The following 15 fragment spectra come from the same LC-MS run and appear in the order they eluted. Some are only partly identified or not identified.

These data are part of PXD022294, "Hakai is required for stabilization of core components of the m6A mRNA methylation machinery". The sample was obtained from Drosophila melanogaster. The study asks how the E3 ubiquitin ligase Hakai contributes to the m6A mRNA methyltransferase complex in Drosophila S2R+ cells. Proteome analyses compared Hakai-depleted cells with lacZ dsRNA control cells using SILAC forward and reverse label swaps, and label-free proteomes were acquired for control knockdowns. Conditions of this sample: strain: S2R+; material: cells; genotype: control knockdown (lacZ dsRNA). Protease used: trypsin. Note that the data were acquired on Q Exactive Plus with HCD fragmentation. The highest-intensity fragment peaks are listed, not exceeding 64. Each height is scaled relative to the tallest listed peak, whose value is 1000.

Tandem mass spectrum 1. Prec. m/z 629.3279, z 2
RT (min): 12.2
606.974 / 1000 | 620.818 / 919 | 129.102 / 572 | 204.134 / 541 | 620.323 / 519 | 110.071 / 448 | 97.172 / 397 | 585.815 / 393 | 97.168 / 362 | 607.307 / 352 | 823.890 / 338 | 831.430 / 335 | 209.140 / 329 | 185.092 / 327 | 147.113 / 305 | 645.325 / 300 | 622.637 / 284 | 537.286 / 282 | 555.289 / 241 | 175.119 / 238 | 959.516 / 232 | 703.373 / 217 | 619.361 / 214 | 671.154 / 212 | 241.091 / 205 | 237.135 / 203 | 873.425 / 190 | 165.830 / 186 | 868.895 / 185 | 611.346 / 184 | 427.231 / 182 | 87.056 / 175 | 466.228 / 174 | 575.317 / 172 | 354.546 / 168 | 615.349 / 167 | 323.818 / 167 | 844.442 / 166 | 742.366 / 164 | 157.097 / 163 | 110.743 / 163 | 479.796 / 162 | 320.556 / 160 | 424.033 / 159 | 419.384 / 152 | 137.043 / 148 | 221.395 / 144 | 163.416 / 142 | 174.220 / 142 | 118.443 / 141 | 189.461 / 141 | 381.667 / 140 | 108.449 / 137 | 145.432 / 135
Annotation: 87.056 is imm. N, 129.102 is y(1)-H2O, 147.113 is y(1), 157.097 is a(2), 185.092 is b(2), 204.134 is y(2), 427.231 is b(4), 537.286 is y(10) 2+, 555.289 is b(5), 575.317 is y(6), 585.815 is y(11) 2+, 620.323 is precursor-H2O 2+, 620.818 is precursor-NH3 2+, 703.373 is y(7), 831.430 is y(8)
Potential peptides:
#1 SPNKQQSNGLGK	90%
PTMs: none; Molecular formula: C51H88N18O19; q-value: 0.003

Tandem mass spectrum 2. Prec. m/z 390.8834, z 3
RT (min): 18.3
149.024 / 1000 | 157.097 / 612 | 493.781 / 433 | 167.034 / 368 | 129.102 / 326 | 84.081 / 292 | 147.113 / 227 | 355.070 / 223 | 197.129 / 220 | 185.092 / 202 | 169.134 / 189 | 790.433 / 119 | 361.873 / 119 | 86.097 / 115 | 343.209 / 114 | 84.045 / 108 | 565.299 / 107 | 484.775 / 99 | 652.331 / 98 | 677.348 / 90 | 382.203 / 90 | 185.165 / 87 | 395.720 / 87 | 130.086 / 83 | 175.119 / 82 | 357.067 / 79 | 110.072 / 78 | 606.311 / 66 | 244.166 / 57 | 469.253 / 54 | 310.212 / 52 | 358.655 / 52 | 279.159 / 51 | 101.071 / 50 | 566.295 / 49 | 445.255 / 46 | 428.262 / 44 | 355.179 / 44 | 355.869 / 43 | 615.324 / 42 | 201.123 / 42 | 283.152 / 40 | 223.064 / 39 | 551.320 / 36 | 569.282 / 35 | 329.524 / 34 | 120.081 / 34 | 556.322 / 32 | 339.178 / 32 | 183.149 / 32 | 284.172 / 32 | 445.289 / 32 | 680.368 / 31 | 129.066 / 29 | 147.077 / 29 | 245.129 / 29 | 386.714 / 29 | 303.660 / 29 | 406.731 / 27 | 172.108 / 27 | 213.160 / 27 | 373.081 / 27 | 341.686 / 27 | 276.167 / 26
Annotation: -
Potential peptides: unidentified

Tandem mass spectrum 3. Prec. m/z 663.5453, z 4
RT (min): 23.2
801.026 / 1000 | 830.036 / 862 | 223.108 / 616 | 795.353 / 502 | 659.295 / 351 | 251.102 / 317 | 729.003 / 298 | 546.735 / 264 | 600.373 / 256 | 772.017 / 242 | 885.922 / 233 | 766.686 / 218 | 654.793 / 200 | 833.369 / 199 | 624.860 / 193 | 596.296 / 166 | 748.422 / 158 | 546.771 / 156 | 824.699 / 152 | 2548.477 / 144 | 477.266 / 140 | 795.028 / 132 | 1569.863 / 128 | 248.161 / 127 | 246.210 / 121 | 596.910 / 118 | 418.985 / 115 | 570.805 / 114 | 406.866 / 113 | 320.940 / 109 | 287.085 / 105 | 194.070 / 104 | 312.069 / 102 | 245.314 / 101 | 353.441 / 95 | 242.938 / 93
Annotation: 223.108 is a(2), 248.161 is y(2), 251.102 is b(2), 477.266 is y(4), 596.910 is b(15) 3+, 659.295 is precursor-NH3 4+, 729.003 is y(19) 3+, 748.422 is y(7), 772.017 is y(20) 3+, 801.026 is y(21) 3+, 830.036 is y(22) 3+, 885.922 is y(16) 2+
Potential peptides:
#1 YSSEYNHHHHQHGSSDTGIQTTK	90%
PTMs: none; Molecular formula: C111H159N37O40; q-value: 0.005

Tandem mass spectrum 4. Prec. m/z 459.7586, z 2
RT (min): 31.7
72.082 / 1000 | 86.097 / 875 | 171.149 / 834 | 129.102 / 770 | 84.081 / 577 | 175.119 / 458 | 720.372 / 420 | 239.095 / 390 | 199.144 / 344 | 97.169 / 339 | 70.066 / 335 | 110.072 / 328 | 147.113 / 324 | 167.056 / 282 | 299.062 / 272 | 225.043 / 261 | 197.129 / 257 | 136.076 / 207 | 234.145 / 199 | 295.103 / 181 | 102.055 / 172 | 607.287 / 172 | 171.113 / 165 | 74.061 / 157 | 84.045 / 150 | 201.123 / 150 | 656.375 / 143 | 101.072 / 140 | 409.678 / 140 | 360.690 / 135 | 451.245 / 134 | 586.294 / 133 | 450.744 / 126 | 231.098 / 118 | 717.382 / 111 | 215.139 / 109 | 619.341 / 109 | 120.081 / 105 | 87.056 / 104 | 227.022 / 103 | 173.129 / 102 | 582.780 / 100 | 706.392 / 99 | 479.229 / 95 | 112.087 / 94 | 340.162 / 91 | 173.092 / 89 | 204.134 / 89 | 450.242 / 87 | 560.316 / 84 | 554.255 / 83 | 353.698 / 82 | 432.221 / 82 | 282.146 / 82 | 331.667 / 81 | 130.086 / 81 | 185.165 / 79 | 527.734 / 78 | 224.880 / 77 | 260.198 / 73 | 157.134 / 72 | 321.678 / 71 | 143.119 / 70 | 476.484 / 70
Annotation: 72.082 is imm. V, 84.045 is imm. Q-NH3, 84.081 is imm. K-NH3, 86.097 is imm. L/I, 87.056 is imm. N, 101.072 is imm. Q, 129.102 is y(1)-H2O, 130.086 is y(1)-NH3, 147.113 is y(1), 171.149 is a(2), 199.144 is b(2), 201.123 is y(2)-NH3, 360.690 is y(6) 2+, 451.245 is precursor-NH3 2+, 479.229 is y(4), 607.287 is y(5), 656.375 is y(6)-CH4SO, 720.372 is y(6)
Potential peptides:
#1 VVIQM[Oxidation]NAK	50%

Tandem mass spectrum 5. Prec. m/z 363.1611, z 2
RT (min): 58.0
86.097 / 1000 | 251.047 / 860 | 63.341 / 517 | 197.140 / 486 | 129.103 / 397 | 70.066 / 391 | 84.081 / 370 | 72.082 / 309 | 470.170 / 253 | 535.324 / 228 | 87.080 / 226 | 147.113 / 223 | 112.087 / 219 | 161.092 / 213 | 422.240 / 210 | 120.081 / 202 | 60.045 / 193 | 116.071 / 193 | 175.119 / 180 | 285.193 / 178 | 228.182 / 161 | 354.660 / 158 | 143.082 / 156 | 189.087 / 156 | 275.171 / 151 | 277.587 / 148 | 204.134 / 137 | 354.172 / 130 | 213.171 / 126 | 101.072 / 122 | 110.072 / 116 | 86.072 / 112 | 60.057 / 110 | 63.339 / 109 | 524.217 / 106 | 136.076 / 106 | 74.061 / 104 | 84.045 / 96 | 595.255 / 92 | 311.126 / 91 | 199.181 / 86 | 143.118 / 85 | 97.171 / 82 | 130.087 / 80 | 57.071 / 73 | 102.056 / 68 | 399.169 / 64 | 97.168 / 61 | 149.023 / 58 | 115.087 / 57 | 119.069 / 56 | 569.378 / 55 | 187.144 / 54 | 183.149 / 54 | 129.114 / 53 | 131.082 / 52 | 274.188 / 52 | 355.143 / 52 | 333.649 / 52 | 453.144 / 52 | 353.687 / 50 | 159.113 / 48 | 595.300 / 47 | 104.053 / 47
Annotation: -
Potential peptides: no peptide assigned

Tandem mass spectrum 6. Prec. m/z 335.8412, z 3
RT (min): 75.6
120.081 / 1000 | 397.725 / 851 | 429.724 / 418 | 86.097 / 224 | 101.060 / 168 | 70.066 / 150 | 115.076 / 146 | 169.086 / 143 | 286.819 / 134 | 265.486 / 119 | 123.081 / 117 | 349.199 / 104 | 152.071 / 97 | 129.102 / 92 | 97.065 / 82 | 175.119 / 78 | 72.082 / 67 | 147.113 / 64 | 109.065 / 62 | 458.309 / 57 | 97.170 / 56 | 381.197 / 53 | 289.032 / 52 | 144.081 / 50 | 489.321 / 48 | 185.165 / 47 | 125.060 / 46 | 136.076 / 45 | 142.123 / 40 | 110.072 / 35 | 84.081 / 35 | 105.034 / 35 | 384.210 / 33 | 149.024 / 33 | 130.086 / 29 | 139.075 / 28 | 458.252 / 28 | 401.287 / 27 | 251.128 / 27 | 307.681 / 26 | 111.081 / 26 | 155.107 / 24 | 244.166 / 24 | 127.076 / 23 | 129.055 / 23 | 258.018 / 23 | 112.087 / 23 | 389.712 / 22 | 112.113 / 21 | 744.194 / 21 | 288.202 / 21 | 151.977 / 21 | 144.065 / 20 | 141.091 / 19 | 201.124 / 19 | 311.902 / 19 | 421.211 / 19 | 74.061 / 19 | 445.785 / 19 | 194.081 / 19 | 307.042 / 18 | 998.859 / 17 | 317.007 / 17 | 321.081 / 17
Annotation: 70.066 is imm. P, 112.087 is imm. R-NH3, 120.081 is imm. F, 175.119 is y(1), 286.819 is y(6) 3+, 307.681 is y(4) 2+, 349.199 is y(5)-CH4SO 2+, 381.197 is y(5) 2+, 397.725 is y(6)-CH4SO 2+, 421.211 is y(6)-NH3 2+, 429.724 is y(6) 2+, 458.252 is y(3)
Potential peptides:
#1 FPM[Oxidation]RPWR	85%
PTMs: oxidation on M3; Molecular formula: C47H68N14O9S; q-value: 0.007

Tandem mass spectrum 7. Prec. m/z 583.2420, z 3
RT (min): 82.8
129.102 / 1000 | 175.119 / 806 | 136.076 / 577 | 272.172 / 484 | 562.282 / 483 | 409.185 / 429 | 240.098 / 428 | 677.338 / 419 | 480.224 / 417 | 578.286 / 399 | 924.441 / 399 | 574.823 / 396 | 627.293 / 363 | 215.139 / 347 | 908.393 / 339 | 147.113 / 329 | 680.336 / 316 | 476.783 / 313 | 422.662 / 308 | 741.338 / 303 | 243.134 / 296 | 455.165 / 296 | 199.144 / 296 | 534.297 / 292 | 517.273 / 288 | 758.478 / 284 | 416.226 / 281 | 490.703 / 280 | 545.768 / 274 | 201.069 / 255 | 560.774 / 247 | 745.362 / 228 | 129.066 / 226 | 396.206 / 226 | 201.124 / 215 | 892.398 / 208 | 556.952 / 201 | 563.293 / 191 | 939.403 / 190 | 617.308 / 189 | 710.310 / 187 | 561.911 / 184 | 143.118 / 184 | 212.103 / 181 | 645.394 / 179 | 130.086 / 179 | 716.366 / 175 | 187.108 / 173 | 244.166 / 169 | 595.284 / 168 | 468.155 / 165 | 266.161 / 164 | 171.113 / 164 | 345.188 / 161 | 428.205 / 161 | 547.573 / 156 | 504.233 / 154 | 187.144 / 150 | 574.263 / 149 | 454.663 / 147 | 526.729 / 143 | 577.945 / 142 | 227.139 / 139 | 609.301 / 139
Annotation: -
Potential peptides: none found

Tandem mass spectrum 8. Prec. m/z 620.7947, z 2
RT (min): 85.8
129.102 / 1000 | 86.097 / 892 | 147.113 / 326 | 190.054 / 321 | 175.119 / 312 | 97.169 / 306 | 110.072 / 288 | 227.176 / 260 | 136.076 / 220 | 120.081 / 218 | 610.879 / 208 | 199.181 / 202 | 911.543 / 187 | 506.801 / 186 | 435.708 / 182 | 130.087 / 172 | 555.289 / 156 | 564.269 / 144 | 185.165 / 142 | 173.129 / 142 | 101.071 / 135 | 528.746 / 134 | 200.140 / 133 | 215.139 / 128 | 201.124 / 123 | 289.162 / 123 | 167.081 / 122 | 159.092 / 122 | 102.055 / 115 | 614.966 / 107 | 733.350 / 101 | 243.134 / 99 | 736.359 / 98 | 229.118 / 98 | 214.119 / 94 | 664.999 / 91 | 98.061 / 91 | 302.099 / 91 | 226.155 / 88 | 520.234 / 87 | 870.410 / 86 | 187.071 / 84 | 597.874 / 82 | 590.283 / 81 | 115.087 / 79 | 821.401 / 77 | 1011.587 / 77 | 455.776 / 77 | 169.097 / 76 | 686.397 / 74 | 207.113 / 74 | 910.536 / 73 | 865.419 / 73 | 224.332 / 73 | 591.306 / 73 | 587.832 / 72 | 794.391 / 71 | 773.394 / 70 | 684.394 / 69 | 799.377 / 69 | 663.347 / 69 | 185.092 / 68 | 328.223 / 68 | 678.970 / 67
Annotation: 86.097 is imm. L/I, 102.055 is imm. E, 175.119 is y(1), 201.124 is a(2), 229.118 is b(2), 663.347 is y(5), 794.391 is y(6), 865.419 is y(7)
Potential peptides:
#1 VEM[Oxidation]AMVLM[Oxidation]ER	50%

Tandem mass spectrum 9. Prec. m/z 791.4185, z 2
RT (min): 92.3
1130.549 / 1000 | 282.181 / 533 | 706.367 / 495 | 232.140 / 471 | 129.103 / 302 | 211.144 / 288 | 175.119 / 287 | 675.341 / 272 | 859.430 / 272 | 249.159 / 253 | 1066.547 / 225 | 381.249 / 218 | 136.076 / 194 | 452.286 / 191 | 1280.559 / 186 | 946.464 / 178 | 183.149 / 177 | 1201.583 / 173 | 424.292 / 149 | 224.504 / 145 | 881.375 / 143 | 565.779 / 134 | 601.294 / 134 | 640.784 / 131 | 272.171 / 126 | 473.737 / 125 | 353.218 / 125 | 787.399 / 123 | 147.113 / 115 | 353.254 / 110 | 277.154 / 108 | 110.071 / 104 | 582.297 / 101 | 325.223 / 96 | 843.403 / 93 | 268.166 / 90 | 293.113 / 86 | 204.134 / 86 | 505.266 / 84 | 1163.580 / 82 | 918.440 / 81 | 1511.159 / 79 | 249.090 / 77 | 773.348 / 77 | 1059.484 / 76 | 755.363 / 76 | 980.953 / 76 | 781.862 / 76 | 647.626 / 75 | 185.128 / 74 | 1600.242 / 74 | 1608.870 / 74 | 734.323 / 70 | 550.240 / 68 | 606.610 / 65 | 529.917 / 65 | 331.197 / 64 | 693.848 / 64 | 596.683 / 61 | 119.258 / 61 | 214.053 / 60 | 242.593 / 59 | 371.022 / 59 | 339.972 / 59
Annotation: 129.103 is y(1)-H2O, 147.113 is y(1), 204.134 is y(2), 268.166 is b(3), 282.181 is internal APL, 353.218 is internal APLA, 353.254 is a(4), 381.249 is b(4), 424.292 is a(5), 452.286 is b(5), 473.737 is y(9) 2+, 565.779 is y(11) 2+, 601.294 is y(12) 2+, 706.367 is y(14) 2+, 946.464 is y(9), 1066.547 is y(11)-CH4SO, 1130.549 is y(11), 1201.583 is y(12)
Potential peptides:
#1 VAPLAPSPAAM[Oxidation]EVQGK	90%
PTMs: oxidation on M11; Molecular formula: C69H116N18O22S; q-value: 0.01

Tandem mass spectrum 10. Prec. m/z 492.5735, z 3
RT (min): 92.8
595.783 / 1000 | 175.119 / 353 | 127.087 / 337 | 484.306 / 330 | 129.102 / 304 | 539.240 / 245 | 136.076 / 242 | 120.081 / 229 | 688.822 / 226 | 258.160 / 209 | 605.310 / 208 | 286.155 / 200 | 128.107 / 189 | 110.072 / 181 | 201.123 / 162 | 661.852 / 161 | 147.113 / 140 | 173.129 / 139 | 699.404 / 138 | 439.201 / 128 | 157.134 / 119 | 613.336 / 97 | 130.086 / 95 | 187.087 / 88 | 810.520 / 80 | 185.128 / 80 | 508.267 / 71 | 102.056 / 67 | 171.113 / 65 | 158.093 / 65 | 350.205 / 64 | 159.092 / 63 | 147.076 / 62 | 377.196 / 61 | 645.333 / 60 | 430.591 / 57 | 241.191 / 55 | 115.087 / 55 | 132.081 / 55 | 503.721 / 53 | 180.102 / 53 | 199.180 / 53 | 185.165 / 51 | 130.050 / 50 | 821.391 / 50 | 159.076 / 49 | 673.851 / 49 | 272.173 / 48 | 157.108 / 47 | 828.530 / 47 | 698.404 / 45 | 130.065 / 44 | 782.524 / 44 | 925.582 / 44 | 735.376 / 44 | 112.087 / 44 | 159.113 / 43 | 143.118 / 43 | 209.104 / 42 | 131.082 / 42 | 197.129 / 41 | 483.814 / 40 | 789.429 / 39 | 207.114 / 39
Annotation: 102.056 is imm. E, 112.087 is imm. R-NH3, 157.108 is y(1)-H2O, 158.093 is y(1)-NH3, 159.092 is imm. W, 175.119 is y(1), 258.160 is a(2), 286.155 is b(2), 377.196 is y(3), 439.201 is y(8) 2+, 503.721 is y(9) 2+, 539.240 is y(10) 2+, 595.783 is y(11) 2+, 688.822 is y(12) 2+
Potential peptides:
#1 VWLAEGGDRDAMR	99%
PTMs: none; Molecular formula: C62H98N20O20S; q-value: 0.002

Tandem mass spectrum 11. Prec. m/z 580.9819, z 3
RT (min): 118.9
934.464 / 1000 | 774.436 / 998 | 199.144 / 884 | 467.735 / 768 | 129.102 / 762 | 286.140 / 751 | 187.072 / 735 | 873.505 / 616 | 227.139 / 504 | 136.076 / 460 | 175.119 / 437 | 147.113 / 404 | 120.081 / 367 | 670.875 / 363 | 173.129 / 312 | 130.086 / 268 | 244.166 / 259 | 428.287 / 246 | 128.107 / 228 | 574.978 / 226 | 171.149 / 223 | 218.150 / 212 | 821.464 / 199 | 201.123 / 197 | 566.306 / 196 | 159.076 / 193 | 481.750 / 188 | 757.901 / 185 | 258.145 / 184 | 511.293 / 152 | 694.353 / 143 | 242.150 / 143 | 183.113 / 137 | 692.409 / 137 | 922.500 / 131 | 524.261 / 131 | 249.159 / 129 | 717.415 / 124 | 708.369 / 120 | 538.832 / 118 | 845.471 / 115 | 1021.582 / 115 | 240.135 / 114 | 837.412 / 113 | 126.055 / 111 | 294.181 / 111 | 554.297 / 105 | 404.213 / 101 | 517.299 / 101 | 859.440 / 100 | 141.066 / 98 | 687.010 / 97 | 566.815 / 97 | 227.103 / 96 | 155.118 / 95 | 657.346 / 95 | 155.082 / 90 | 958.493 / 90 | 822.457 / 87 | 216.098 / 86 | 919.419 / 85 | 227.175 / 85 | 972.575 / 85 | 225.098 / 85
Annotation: 129.102 is y(1)-H2O, 130.086 is y(1)-NH3, 136.076 is imm. Y, 147.113 is y(1), 201.123 is y(2)-NH3, 216.098 is b(2), 218.150 is y(2), 428.287 is y(4), 511.293 is y(9) 2+, 566.815 is y(10)-H2O 2+, 574.978 is precursor-H2O 3+, 657.346 is y(11) 2+, 821.464 is y(7), 1021.582 is y(9)
Potential peptides:
#1 QSVLYESLQQHPLAK	90%
PTMs: none; Molecular formula: C78H125N21O24; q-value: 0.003

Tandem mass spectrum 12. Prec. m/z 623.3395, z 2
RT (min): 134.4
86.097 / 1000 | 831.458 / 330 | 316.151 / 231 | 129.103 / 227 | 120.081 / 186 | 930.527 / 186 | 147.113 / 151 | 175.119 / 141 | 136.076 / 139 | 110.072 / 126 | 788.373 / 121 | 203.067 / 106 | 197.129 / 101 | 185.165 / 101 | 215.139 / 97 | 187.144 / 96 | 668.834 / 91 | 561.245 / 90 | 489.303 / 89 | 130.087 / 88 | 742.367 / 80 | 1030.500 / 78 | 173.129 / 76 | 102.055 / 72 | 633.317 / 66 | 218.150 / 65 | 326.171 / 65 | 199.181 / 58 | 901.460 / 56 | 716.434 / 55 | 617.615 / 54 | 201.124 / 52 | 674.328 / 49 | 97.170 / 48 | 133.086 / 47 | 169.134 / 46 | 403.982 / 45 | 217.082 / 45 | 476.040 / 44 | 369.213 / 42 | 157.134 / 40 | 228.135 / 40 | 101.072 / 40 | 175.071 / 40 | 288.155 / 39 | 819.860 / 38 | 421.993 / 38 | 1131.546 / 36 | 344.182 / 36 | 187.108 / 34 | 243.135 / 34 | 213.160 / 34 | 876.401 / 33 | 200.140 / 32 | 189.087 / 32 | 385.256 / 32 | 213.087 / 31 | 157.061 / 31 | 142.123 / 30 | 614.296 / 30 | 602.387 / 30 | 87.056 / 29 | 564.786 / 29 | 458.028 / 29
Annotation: -
Potential peptides: not identified
Some peaks fit a peptide that may have been co-isolated: LTELNLSAC[Nethylmaleimide]R, 2+, precursor 622.82. Ions: 175.119 is y(1), 215.139 is b(2), 344.182 is b(3), 561.245 is y(4), 674.328 is y(5), 788.373 is y(6), 901.460 is y(7), 1030.500 is y(8), 1131.546 is y(9)

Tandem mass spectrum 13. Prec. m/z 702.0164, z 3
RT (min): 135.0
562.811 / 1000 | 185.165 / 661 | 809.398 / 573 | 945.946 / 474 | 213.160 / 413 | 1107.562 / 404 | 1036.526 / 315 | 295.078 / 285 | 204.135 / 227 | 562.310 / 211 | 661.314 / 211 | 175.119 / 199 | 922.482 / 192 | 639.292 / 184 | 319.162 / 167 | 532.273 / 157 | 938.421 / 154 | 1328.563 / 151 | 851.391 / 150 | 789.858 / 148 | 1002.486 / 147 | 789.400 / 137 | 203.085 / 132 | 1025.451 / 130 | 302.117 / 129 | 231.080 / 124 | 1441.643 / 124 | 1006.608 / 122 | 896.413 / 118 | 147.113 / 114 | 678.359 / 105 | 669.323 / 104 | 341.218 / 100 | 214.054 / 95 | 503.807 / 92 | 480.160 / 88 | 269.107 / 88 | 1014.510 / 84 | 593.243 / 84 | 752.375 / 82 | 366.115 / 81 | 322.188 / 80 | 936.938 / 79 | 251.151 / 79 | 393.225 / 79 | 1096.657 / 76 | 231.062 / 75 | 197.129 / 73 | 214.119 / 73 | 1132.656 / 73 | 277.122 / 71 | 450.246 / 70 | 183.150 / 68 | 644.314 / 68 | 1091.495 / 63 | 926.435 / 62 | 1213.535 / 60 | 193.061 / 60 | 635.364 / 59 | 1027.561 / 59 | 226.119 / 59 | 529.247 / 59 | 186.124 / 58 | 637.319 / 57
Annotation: -
Potential peptides: no confident match

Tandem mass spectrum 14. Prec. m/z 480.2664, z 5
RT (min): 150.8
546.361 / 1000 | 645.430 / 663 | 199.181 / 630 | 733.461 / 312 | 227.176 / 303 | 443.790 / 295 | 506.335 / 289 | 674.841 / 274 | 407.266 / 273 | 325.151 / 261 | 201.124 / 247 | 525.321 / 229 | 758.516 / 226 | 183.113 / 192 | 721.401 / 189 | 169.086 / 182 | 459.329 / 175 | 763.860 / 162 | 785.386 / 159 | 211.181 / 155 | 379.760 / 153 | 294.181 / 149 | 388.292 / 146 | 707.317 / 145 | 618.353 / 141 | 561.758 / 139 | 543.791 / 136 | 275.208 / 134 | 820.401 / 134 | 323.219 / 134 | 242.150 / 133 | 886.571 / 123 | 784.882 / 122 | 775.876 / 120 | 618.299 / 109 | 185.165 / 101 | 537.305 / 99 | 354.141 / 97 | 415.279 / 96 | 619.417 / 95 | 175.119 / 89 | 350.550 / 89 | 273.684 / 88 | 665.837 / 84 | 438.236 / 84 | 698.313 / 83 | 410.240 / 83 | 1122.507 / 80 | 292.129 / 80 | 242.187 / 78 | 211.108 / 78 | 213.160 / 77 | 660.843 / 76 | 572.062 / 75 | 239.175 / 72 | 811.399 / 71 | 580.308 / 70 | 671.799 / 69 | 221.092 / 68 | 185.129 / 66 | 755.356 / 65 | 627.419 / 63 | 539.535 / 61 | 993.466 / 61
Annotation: 185.129 is internal AL, 185.165 is internal LV-CO, 199.181 is a(2), 213.160 is internal LV, 221.092 is internal YG, 227.176 is b(2), 242.150 is internal GAL, 242.187 is internal KL, 273.684 is y(5) 2+, 275.208 is y(2), 292.129 is internal YGA, 323.219 is y(6) 2+, 350.550 is y(10) 3+, 354.141 is internal TDH, 379.760 is y(7) 2+, 388.292 is y(3), 415.279 is y(8) 2+, 443.790 is y(9) 2+, 459.329 is y(4), 525.321 is y(10) 2+, 546.361 is y(5), 580.308 is b(5), 618.353 is y(12) 2+, 627.419 is y(6)-H2O, 645.430 is y(6), 665.837 is b(12)-NH3 2+, 758.516 is y(7), 775.876 is b(14)-NH3 2+, 811.399 is b(15)-NH3 2+, 886.571 is y(9)
Potential peptides:
#1 LLTDHPKLENGEYGALVSALKK at M+1	90%
PTMs: none; Molecular formula: C108H178N28O33

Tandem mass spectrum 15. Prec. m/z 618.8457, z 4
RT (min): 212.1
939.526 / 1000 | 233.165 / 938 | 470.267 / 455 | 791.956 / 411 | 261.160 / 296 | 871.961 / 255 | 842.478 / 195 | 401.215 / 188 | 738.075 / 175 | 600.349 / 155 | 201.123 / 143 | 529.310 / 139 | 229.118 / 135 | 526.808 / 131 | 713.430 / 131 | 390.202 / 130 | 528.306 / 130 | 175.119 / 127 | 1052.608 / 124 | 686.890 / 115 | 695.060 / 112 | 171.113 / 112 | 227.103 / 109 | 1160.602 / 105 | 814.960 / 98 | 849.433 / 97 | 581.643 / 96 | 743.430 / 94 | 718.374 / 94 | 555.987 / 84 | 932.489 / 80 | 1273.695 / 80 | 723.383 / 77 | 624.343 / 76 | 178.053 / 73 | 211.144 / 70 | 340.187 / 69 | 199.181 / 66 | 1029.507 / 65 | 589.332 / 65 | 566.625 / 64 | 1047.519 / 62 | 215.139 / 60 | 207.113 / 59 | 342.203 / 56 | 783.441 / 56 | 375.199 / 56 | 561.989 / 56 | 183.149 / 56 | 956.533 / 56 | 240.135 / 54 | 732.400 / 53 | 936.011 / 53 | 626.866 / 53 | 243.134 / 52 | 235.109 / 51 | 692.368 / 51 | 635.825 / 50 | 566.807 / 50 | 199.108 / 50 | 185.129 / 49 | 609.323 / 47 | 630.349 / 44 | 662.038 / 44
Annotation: -
Potential peptides: not identified